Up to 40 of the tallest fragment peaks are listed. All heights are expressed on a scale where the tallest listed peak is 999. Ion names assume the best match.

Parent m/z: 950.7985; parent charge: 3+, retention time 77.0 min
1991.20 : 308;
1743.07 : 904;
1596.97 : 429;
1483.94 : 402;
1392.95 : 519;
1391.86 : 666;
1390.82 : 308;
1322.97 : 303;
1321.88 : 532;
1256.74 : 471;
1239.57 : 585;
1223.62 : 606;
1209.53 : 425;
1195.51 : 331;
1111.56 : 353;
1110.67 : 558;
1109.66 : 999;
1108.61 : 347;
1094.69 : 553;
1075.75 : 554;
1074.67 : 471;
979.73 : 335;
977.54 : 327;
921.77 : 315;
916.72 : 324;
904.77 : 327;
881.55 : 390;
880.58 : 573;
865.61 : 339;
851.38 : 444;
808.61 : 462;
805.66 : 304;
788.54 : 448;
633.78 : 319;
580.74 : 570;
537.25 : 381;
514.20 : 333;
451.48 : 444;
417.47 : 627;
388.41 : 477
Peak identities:
y1 +K[iTRAQ8plex]: 451.48
y5: 880.58
y7 +ND: 1109.66
y8 +F: 1256.74
b7: 979.73
b8 +D: 1094.69
b10 +LN: 1321.88
y5 13C: 881.55
y7 13C: 1110.67
b10 13C: 1322.97
Suggested sequence: [iTRAQ8plex]-INAGFGDDLNC[Carbamidomethyl]IFNDDNAEK[iTRAQ8plex], probability 0.90
Monoisotopic mass: 2849.3751 Da; Bond coverage: 7 of 19; Precursor neutral mass: 2849.374 Da

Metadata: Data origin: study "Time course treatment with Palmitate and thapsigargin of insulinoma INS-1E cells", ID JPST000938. Biological source: Rattus rattus. Recorded for this sample: material: INS-1E insulinoma cells; strain: INS-1E. Digested with trypsin. Data were collected with CID fragmentation on LTQ Orbitrap Velos. Fragment masses are of low resolution, good to about 0.5 m/z.